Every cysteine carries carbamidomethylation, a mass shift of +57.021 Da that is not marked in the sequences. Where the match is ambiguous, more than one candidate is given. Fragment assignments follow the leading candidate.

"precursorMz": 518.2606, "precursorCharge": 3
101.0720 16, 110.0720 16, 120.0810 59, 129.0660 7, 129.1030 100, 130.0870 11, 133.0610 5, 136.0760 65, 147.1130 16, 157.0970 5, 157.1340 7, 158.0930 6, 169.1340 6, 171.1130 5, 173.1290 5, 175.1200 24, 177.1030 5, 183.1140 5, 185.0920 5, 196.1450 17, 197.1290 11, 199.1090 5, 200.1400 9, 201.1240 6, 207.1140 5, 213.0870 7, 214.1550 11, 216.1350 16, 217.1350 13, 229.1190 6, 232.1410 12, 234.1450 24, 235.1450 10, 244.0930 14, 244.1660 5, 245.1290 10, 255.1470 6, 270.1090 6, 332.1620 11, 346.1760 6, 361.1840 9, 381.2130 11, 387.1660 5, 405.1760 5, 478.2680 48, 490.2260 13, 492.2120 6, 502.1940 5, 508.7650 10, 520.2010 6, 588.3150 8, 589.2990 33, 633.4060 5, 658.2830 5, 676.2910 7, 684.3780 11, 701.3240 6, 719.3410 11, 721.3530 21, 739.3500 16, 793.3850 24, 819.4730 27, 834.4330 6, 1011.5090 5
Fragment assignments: y1 +K at 147.1130 | y2 +S at 234.1450 | y3 +F at 381.2130 | y4 +P at 478.2680 | y6 +DQ at 721.3530 | y6(2+) at 361.1840 | y7 +I at 834.4330 | b2 +AK at 200.1400 | b7 at 719.3410 | y1-18 at 129.1030 | y1-17 at 130.0870 | y2-18 at 216.1350 | y5-18 at 588.3150 | y5-17 at 589.2990 | b2-17 at 183.1140 | b7-18 at 701.3240 | int SP-28 at 157.0970 | int SP at 185.0920 | int ID-28 at 201.1240 | int PD at 213.0870 | int PF-28 at 217.1350 | int ID at 229.1190 | int DQ at 244.0930 | int PF at 245.1290 | int PDG at 270.1090 | int PFS at 332.1620 | immonium Q at 101.0720 | immonium F at 120.0810 | immonium Y at 136.0760
Likeliest peptide: AKSPDGYIDQPFSK (very strong, 99%)
Theoretical neutral mass: 1551.7569 Da; Intensity explained: 63%; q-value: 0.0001; Protein match: 12-oxophytodienoate reductase 1 (mig-3, Q7RWB4); Position in protein: 356-369; Protein's organism: Neurospora crassa; Precursor neutral mass: 1551.760 Da

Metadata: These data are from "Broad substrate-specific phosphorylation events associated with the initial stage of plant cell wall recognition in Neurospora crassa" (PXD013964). Species of origin: Neurospora crassa. Recorded for this sample: strain: FGSC 2489; genotype: wild type; medium: Vogel's salts, pre-grown on 2% sucrose; treatment: D-xylose; dose: 2 mM; time: 2 minute. enzyme=trypsin. Mass spectrometer used: Q Exactive.